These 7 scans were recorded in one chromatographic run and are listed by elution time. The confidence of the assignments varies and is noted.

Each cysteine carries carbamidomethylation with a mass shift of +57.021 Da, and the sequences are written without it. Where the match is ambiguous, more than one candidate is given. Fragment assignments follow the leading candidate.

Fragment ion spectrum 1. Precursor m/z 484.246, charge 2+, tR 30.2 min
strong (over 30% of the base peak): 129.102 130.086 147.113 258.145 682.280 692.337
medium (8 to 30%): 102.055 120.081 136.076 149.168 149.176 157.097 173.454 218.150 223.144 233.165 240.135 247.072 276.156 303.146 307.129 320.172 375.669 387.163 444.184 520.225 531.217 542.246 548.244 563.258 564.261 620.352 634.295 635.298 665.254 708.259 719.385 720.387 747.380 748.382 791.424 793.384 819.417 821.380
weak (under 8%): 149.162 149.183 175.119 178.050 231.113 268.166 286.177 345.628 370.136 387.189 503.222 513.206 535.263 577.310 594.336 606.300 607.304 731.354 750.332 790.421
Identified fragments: 147.113 y1 +K; 276.156 y2 +E; 320.172 b2 +YR; 577.310 b5 +ISG; 692.337 b6 +D; 821.380 b7 +E; 129.102 y1-H2O; 130.086 y1-NH3; 258.145 y2-H2O; 303.146 b2-NH3; 793.384 a7; 102.055 imm. E; 136.076 imm. Y
Match: YRISGDEK, more likely than not

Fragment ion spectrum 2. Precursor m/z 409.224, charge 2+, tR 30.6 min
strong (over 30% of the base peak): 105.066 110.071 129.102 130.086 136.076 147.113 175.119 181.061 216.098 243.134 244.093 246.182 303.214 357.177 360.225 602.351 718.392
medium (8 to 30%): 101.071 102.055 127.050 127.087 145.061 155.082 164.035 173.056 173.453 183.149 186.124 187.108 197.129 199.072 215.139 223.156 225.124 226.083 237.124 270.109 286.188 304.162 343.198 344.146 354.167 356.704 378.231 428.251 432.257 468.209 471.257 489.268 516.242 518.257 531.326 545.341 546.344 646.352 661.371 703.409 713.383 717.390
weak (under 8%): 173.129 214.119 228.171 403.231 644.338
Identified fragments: 147.113 y1 +K; 246.182 y2 +V; 360.225 y3 +N; 489.268 y4 +E; 602.351 y5 +L; 216.098 b2 +SQ; 129.102 y1-H2O; 130.086 y1-NH3; 228.171 y2-H2O; 343.198 y3-NH3; 471.257 y4-H2O; 713.383 y6-NH3; 356.704 y6-H2O++; 199.072 b2-NH3; 357.177 int LEN; 101.071 imm. Q; 102.055 imm. E
Match: SQLENVK, highly likely
Mods: none
Monoisotopic mass: 816.4341 Da
Bond coverage: 5 of 6
From protein: ABC transporter, solute-binding protein (potD, D5RAM6)

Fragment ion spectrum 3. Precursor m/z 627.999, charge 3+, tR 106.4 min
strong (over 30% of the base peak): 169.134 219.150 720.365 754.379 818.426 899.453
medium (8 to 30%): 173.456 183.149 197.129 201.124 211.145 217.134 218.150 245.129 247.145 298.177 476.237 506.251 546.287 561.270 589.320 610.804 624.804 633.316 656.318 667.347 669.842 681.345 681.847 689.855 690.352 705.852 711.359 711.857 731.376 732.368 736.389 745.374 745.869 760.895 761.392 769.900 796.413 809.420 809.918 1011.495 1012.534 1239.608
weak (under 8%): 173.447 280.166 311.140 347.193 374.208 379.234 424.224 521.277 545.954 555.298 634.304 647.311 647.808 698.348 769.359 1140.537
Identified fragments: none made
Match: unassigned
Several fragments fit a peptide of similar m/z: FPLYFIEEAK (2+), giving 218.150 y2; 245.129 b2; 347.193 y3; 476.237 y4; 521.277 b4; 589.320 y5; 736.389 y6; 899.453 y7; 1012.534 y8

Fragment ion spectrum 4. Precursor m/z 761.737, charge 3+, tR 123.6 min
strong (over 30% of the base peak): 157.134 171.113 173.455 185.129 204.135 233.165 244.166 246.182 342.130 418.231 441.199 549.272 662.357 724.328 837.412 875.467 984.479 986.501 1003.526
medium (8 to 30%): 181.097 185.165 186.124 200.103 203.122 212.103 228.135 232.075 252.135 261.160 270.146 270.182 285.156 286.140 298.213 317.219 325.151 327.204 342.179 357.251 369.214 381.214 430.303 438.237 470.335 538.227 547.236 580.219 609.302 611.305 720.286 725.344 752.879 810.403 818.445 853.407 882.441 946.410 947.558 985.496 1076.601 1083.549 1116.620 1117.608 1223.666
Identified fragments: none made
Match: no reliable match

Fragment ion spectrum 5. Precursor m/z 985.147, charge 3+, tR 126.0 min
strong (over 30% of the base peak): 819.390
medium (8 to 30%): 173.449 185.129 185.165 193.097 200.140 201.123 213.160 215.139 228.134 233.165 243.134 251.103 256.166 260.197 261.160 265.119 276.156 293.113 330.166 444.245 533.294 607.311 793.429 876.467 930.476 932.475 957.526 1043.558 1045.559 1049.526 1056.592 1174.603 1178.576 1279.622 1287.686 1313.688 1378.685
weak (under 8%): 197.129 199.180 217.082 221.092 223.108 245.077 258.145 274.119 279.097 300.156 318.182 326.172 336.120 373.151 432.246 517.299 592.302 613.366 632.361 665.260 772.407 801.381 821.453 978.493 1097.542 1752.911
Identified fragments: none made
Match: no peptide assigned

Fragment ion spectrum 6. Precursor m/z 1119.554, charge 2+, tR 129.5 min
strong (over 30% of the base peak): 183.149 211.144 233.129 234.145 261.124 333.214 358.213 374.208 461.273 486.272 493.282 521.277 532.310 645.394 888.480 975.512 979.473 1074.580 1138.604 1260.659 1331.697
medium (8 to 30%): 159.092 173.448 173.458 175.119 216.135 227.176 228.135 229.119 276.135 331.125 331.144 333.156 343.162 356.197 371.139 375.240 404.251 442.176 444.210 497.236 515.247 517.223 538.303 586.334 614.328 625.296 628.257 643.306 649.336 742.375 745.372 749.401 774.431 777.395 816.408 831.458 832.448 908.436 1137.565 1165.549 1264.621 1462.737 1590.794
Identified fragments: 234.145 y2 +SK; 515.247 b6; 816.408 b9 +TSI; 216.135 y2-H2O; 497.236 b6-H2O
Match: GEGLTGTSISYNLGTKDFYSK, about even
Another precursor seems to contribute: YPIFQGAMAWVSGGELAGAVSK (2+), giving 261.124 b2; 333.214 y3; 374.208 b3; 404.251 y4; 461.273 y5; 521.277 b4; 532.310 y6; 645.394 y7; 649.336 b5; 774.431 y8; 777.395 b7; 831.458 y9; 888.480 y10; 908.436 b8; 975.512 y11; 979.473 b9; 1074.580 y12; 1165.549 b10; 1260.659 y13; 1264.621 b11; 1331.697 y14; 1462.737 y15; 1590.794 y17

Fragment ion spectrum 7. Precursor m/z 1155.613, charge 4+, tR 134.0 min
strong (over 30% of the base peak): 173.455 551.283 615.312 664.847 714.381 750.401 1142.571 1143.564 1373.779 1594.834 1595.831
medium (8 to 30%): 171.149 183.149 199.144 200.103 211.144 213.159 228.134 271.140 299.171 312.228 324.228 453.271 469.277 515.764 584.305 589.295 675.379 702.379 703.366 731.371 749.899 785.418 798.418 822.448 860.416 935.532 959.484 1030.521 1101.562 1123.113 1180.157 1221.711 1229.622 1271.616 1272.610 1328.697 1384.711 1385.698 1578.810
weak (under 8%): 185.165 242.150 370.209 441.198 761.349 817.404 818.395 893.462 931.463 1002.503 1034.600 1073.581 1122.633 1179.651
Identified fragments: none made
Match: not identified

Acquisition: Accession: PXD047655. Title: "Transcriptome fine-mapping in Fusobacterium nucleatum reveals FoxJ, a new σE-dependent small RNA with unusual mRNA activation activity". The sample is from Fusobacterium nucleatum subsp. nucleatum ATCC 23726. Conditions of this sample: strain: ATCC 23726; material: cells; genome: NZ_CP028109.1. For digestion, trypsin was used. Setup: Orbitrap Fusion, HCD.